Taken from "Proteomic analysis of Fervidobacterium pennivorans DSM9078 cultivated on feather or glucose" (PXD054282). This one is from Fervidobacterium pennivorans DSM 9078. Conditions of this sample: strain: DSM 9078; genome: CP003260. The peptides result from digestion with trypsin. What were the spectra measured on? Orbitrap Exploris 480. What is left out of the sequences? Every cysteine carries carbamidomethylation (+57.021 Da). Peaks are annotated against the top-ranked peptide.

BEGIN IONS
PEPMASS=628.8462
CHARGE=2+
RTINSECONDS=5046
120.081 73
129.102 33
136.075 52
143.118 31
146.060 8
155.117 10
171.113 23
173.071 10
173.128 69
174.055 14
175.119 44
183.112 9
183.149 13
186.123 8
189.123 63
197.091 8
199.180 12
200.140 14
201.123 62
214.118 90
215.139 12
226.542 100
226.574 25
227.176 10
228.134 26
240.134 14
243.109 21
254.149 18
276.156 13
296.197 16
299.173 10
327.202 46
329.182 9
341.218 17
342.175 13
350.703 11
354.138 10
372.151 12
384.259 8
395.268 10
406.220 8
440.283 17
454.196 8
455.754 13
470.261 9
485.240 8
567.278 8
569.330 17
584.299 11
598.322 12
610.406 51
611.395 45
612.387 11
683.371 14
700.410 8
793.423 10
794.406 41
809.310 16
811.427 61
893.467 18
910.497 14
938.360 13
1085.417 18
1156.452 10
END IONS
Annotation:
- y(2) +LG, 189.123
- y(3) +S, 276.156
- b(2) +VN, 214.118
- b(3) +L, 327.202
- b(4) +L, 440.283
- b(5) +E, 569.330
- b(6) +N, 683.371
- b(7) +Q, 811.427
- b(8) +V, 910.497
- y(2)-H2O, 171.113
- y(4)-H2O, 329.182
- b(2)-NH3, 197.091
- b(7)-H2O, 793.423
- b(7)-NH3, 794.406
- b(8)-NH3, 893.467
- a(2), 186.123
- int. QVA, 299.173
- int. NLL, 341.218
- int. NQV, 342.175
- int. ENQ-H2O, 354.138
- int. ENQ, 372.151
- int. NLLE, 470.261
Candidates, best first:
1. VNLLENQVASLG (confident)
Modified residues: none
Theoretical neutral mass: 1255.6772 Da
Source protein: S-layer protein (Ferpe_1923, H9UEM9)
Species: Fervidobacterium pennivorans
Neutral mass: 1255.678 Da
Order taken from the database: V1-N2, L11-G12